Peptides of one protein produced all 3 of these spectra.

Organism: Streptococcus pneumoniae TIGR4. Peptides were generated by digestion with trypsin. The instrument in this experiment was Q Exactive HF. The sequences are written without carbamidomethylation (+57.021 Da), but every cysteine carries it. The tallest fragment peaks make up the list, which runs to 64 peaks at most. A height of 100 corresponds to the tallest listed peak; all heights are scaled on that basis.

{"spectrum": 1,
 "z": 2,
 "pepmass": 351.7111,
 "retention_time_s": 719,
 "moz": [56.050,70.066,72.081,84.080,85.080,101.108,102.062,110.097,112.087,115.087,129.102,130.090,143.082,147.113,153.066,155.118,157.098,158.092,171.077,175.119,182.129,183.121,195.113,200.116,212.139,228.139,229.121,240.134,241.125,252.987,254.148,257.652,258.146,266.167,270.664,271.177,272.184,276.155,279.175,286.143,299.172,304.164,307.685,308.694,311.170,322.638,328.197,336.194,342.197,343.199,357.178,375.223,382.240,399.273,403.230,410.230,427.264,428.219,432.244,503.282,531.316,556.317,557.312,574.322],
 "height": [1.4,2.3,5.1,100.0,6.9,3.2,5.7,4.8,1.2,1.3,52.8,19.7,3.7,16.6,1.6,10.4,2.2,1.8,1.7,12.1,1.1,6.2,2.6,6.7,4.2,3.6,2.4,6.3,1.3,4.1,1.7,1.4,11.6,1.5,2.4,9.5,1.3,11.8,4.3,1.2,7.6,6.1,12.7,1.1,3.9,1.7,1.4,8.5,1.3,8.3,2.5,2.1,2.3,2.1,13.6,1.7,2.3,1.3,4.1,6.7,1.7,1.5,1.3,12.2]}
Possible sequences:
#1 KAAGVEK (secure)
Explained peaks: 72.081 Imm-V, 84.080 Imm-K-NH3, 101.108 a1, 129.102 y1-H2O, 147.113 y1, 182.129 b2-H2O, 254.148 b3-NH3, 258.146 y2-H2O, 271.177 b3, 276.155 y2, 299.172 AAGV internal, 311.170 b4-NH3, 328.197 b4, 343.199 precursor-NH3++, 357.178 AGVE internal, 375.223 y3, 399.273 a5, 427.264 b5, 432.244 y4, 503.282 y5, 556.317 b6, 574.322 y6

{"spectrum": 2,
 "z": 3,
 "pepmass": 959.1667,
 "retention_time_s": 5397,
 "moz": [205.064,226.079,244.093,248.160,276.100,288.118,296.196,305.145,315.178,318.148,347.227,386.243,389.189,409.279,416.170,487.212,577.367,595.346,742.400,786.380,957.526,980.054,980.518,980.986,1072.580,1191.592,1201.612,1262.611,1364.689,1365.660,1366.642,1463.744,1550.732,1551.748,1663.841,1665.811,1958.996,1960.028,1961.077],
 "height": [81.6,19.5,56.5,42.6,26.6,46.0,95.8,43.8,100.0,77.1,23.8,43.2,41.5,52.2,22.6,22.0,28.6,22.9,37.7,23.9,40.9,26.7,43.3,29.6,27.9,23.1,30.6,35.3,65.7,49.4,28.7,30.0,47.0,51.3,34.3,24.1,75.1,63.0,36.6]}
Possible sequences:
#1 TADQAGM(+15.99)IIPVVISVYEDKSFTFVTK (secure)
Explained peaks: 248.160 y2, 276.100 AGM(+15.99) internal, 288.118 b3, 296.196 PVV internal, 318.148 GM(+15.99)I internal, 347.227 y3, 409.279 IPVV internal, 416.170 b4, 487.212 b5, 595.346 y5, 742.400 y6, 957.526 y8, 1072.580 y9, 1191.592 b22++, 1201.612 y10, 1364.689 y11, 1463.744 y12, 1663.841 y14

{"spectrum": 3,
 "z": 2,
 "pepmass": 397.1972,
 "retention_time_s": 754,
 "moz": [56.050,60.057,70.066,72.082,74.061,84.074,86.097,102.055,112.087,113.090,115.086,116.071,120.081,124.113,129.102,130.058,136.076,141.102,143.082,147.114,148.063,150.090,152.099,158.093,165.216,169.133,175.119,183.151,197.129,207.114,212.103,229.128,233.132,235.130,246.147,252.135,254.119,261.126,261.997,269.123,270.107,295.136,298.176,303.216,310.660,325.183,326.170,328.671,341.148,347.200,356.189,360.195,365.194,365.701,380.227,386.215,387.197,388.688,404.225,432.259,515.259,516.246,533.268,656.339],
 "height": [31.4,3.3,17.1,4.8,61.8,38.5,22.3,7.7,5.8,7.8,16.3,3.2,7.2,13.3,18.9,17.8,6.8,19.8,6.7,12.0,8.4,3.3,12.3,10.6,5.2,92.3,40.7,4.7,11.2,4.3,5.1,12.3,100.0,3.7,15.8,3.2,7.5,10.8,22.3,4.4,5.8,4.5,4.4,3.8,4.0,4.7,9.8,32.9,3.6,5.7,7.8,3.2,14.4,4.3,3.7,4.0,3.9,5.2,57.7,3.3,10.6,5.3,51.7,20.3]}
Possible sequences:
#1 M(+15.99)IEGTAR (secure)
Explained peaks: 74.061 Imm-T, 86.097 Imm-L/I, 102.055 Imm-E, 112.087 Imm-R-NH3, 158.093 y1-NH3, 175.119 y1, 197.129 b2-CH4SO, 229.128 y2-NH3, 233.132 a2, 261.126 b2, 326.170 b3-CH4SO, 347.200 y3, 386.215 y4-H2O, 387.197 y4-NH3, 388.688 precursor-NH3++, 404.225 y4, 515.259 y5-H2O, 516.246 y5-NH3, 533.268 y5

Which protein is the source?
Large ribosomal subunit protein uL11 (rplK, Q97RZ6).

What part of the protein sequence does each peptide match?
TADQAGMIIPVVISVYEDKSFTFVTK (46-71), KAAGVEK (81-87), MIEGTAR (127-133).

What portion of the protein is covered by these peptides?
28% (40 of 141 residues).